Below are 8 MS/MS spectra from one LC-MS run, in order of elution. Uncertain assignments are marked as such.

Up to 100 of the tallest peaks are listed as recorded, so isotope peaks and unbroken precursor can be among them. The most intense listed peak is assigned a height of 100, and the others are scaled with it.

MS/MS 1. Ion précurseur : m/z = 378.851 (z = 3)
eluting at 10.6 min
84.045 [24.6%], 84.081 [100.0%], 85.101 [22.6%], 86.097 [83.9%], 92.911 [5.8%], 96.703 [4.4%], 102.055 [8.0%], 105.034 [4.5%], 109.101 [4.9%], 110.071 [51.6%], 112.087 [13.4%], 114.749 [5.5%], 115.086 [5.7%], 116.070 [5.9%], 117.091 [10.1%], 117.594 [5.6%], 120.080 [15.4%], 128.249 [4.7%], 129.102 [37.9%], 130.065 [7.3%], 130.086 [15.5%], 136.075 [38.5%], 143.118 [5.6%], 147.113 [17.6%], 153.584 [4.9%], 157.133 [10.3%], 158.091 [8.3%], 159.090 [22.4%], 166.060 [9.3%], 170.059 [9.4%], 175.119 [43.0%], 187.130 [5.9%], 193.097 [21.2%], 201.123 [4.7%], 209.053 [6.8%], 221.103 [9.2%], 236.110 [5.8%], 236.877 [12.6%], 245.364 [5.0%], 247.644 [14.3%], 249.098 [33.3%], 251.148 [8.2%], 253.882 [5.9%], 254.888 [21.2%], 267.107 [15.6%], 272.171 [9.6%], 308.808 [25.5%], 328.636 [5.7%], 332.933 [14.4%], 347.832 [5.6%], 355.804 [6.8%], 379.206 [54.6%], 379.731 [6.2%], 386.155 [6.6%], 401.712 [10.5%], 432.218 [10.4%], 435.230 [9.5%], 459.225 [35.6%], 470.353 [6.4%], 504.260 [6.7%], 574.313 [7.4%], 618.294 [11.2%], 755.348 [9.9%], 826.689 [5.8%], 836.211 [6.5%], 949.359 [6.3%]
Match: LHEHWQER
Est. probability: 0.98
Runners-up: none
Assigned peaks: 84.045 immonium E-H2O; 86.097 immonium L/I; 102.055 immonium E; 110.071 immonium H; 112.087 immonium R-NH3; 158.091 y1-NH3; 159.090 immonium W; 175.119 y1; 251.148 b2; 432.218 y3; 618.294 y4; 755.348 y5

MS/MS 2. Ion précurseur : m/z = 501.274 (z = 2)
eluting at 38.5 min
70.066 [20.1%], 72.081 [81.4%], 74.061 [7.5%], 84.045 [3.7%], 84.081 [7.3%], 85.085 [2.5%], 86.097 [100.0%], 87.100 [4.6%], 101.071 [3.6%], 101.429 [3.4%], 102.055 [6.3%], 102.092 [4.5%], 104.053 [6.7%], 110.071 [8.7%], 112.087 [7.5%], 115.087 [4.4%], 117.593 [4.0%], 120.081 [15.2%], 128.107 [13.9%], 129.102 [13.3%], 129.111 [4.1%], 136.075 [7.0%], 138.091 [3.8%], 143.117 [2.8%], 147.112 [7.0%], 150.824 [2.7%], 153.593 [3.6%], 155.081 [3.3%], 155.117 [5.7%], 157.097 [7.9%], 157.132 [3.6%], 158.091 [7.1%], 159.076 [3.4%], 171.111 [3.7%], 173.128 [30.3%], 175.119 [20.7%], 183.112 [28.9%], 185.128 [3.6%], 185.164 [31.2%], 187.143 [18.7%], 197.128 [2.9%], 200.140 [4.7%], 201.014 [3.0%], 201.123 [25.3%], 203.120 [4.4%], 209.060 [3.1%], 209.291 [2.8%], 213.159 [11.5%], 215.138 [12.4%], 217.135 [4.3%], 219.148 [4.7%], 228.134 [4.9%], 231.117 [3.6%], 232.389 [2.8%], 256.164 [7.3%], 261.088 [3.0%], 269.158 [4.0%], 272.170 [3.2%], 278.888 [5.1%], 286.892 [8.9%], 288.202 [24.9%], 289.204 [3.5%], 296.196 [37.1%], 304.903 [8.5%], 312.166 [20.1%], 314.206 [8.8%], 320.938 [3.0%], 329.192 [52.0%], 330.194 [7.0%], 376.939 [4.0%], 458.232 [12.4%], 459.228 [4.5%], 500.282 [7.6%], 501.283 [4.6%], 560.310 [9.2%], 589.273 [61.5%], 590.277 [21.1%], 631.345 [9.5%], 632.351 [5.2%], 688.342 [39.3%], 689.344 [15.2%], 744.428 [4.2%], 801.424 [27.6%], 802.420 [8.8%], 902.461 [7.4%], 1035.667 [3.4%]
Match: VTLVMEPGR
Est. probability: 0.99
Runners-up: none
Assigned peaks: 70.066 immonium P; 72.081 immonium V; 74.061 immonium T; 84.045 immonium E-H2O; 86.097 immonium L/I; 87.100 immonium L/I isotope; 102.055 immonium E; 104.053 immonium M; 112.087 immonium R-NH3; 155.081 internal-PG; 158.091 y1-NH3; 173.128 a2; 175.119 y1; 183.112 b2-H2O; 185.164 internal-LV-CO; 187.143 internal-TL-CO; 197.128 internal-TL-H2O; 201.123 b2; 203.120 internal-VM-CO; 213.159 internal-LV; 215.138 internal-TL; 231.117 internal-VM; 261.088 internal-ME; 296.196 b3-H2O; 312.166 y3-NH3; 314.206 b3; 329.192 y3; 330.194 y3 isotope; 458.232 y4; 589.273 y5; 590.277 y5 isotope; 688.342 y6; 689.344 y6 isotope; 801.424 y7

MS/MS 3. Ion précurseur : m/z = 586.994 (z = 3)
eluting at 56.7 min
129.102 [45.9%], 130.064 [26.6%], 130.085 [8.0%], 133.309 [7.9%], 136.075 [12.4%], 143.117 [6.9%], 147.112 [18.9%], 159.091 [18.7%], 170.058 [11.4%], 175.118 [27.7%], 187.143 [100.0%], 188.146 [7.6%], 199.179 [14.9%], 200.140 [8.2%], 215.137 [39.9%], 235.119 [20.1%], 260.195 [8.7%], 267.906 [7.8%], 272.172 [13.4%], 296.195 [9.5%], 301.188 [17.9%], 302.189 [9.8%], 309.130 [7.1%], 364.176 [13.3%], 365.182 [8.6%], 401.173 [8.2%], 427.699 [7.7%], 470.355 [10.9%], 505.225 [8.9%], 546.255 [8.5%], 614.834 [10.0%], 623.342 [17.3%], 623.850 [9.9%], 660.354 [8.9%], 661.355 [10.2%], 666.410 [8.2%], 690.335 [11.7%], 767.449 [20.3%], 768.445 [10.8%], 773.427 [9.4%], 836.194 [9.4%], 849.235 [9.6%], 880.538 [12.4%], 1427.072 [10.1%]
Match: TILWGGNHLTHALAVR
Est. probability: 0.90
Runners-up: none
Assigned peaks: 159.091 immonium W; 175.118 y1; 187.143 a2; 188.146 a2 isotope; 215.137 b2; 309.130 internal-GNH; 614.834 y12-NH3^2; 623.342 y12^2; 666.410 y6; 767.449 y7; 880.538 y8

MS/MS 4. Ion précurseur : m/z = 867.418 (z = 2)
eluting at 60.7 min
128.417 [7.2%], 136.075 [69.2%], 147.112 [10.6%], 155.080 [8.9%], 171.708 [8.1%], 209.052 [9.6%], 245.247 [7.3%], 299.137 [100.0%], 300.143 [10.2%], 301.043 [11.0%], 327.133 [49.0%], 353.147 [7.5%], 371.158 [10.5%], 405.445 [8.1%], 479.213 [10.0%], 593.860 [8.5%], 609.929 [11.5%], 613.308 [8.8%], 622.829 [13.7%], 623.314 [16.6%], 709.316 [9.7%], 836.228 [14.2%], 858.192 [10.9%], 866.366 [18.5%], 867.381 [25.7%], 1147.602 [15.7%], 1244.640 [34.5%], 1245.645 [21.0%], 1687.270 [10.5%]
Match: YYYPGTDLQNASLTK
Est. probability: 0.90
Runners-up: none
Assigned peaks: 136.075 immonium Y; 147.112 y1; 155.080 internal-PG; 299.137 a2; 300.143 a2 isotope; 327.133 b2; 622.829 y12^2; 1147.602 y11; 1244.640 y12; 1245.645 y12 isotope

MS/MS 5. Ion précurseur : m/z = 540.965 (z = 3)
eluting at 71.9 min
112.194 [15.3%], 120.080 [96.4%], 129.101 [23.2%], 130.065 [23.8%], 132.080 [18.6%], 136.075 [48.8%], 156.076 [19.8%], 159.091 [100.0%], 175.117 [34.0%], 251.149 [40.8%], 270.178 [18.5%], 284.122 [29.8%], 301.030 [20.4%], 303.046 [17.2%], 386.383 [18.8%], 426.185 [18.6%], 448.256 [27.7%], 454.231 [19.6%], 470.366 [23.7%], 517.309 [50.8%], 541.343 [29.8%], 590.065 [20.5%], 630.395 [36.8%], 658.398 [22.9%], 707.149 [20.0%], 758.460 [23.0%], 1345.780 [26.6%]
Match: LHPGEVATWIQTIR
Est. probability: 0.90
Runners-up: none
Assigned peaks: 159.091 immonium W; 175.117 y1; 251.149 b2; 284.122 internal-PGE; 454.231 internal-PGEVA; 517.309 y4; 630.395 y5

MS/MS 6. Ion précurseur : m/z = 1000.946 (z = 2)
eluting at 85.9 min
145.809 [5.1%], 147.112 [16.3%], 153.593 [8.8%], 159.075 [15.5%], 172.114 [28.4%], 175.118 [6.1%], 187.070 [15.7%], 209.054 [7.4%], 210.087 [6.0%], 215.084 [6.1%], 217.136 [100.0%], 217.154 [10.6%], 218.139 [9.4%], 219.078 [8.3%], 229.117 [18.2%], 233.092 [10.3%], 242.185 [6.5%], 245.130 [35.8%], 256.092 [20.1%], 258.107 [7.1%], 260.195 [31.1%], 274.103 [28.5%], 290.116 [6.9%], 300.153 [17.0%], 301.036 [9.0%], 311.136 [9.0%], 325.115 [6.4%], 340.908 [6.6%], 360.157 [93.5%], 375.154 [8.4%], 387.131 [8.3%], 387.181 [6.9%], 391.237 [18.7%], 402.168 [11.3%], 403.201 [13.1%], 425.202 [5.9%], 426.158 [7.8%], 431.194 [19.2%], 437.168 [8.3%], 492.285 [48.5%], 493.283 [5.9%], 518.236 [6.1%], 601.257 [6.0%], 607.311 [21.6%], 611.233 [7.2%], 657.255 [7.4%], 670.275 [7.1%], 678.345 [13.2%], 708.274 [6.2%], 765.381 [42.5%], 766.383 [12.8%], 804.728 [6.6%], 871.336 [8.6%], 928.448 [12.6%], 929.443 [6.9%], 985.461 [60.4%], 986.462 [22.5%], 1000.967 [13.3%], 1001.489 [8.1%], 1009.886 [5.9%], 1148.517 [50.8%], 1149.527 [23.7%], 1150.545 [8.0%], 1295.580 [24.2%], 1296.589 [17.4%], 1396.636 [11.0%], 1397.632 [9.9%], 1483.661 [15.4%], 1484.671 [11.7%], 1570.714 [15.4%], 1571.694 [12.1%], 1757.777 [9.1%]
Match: MLDASSTFYGYSADTMLK
Est. probability: 0.99
Runners-up: none
Assigned peaks: 147.112 y1; 159.075 internal-AS; 187.070 internal-DA; 215.084 internal-TM-H2O; 217.136 a2; 218.139 a2 isotope; 229.117 internal-LD; 233.092 internal-TM; 242.185 y2-H2O; 245.130 b2; 256.092 internal-DAS-H2O; 260.195 y2; 274.103 internal-DAS; 300.153 internal-LDA; 311.136 internal-FY; 360.157 b3; 391.237 y3; 403.201 a4; 431.194 b4; 492.285 y4; 518.236 b5; 607.311 y5; 678.345 y6; 765.381 y7; 766.383 y7 isotope; 928.448 y8; 985.461 y9; 986.462 y9 isotope; 1148.517 y10; 1149.527 y10 isotope; 1295.580 y11; 1296.589 y11 isotope; 1396.636 y12; 1397.632 y12 isotope; 1483.661 y13; 1484.671 y13 isotope; 1570.714 y14

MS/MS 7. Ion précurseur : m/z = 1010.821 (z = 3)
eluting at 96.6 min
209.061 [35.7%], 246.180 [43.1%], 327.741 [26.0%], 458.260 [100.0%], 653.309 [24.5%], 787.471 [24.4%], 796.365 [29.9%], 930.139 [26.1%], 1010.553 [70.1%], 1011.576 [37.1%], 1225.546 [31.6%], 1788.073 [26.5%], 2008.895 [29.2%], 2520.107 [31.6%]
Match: YERPYSPPAYQDMLTALNYDALPDVK
Est. probability: 0.60
Runners-up: none
Assigned peaks: 246.180 y2; 458.260 y4; 796.365 b6

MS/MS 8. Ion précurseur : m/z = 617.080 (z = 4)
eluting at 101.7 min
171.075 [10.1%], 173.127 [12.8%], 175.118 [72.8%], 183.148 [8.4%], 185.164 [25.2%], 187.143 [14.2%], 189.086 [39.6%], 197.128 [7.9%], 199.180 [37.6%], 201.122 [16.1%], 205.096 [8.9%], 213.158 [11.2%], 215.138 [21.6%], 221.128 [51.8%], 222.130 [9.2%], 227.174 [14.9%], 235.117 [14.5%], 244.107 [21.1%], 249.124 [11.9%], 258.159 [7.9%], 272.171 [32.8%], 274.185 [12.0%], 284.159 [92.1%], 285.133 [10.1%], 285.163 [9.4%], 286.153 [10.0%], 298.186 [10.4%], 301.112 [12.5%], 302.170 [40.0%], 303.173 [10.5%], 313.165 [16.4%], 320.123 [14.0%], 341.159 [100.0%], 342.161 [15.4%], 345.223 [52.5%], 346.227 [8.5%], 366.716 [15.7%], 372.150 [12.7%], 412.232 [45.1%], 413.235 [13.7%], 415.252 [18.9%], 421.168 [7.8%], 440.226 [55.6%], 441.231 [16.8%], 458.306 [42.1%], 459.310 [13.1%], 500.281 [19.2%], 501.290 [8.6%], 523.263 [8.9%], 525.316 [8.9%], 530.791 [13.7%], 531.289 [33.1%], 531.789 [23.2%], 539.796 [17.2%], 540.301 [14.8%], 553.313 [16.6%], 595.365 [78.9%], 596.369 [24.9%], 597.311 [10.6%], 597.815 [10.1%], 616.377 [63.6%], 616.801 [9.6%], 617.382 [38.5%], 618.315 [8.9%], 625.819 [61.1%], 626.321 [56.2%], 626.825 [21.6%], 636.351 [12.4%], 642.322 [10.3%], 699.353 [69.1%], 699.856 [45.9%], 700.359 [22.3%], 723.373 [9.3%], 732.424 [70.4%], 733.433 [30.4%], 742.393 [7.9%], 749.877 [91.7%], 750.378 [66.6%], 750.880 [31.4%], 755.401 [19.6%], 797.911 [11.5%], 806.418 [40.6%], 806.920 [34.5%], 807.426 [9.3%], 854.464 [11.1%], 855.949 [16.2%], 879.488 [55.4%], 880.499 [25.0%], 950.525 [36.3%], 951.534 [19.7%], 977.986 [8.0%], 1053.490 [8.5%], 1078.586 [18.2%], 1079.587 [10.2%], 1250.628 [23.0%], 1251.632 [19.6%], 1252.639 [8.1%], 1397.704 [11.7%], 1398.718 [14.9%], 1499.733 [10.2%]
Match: TSIIPGWVITFGDQAFHHIAVR
Est. probability: 0.99
Runners-up: none
Assigned peaks: 171.075 b2-H2O; 173.127 internal-SI-CO; 175.118 y1; 185.164 internal-VI-CO; 187.143 internal-IT-CO; 189.086 b2; 197.128 internal-IT-H2O; 199.180 internal-II-CO; 201.122 internal-SI; 205.096 internal-FG; 213.158 internal-VI; 215.138 internal-IT; 221.128 internal-TF-CO; 222.130 internal-TF-CO isotope; 227.174 internal-II; 244.107 internal-GW; 249.124 internal-TF; 258.159 internal-WV-CO; 274.185 y2; 284.159 b3-H2O; 285.133 internal-FH; 285.163 b3-H2O isotope; 286.153 internal-WV; 298.186 y5^2; 301.112 internal-GDQ; 302.170 b3; 303.173 b3 isotope; 320.123 internal-FGD; 341.159 internal-PGW; 342.161 internal-PGW isotope; 345.223 y3; 346.227 y3 isotope; 366.716 y6^2; 372.150 internal-GDQA; 415.252 b4; 421.168 internal-TFGD; 440.226 internal-PGWV; 441.231 internal-PGWV isotope; 458.306 y4; 459.310 y4 isotope; 500.281 internal-WVIT; 531.289 y9-NH3^2; 531.789 y9-NH3^2 isotope; 539.796 y9^2; 540.301 y9^2 isotope; 553.313 internal-PGWVI; 595.365 y5; 596.369 y5 isotope; 597.311 y10^2; 597.815 y10^2 isotope; 625.819 y11^2; 626.321 y11^2 isotope; 626.825 y11^2 2nd isotope; 699.353 y12^2; 699.856 y12^2 isotope; 700.359 y12^2 2nd isotope; 732.424 y6; 733.433 y6 isotope; 749.877 y13^2; 750.378 y13^2 isotope; 750.880 y13^2 2nd isotope; 755.401 b7; 797.911 y14-NH3^2; 806.418 y14^2; 806.920 y14^2 isotope; 807.426 y14^2 2nd isotope; 854.464 b8; 855.949 y15^2; 879.488 y7; 880.499 y7 isotope; 950.525 y8; 951.534 y8 isotope; 1078.586 y9; 1079.587 y9 isotope; 1250.628 y11; 1251.632 y11 isotope; 1252.639 y11 2nd isotope; 1397.704 y12; 1398.718 y12 isotope

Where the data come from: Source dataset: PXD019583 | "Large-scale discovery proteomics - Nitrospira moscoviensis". The sample analysed here came from Nitrospira moscoviensis. Recorded for this sample: run type: fraction series; strain: M-1; genome: NZ_CP011801.1; material: cells; medium: NOB mineral salts medium with nitrite; setting: membrane bioreactor, steady state; extract: soluble protein fraction, high pH reversed-phase fractionated; fraction: high pH fraction 8. Proteins were proteolysed with trypsin. The instrument in this experiment was Q Exactive.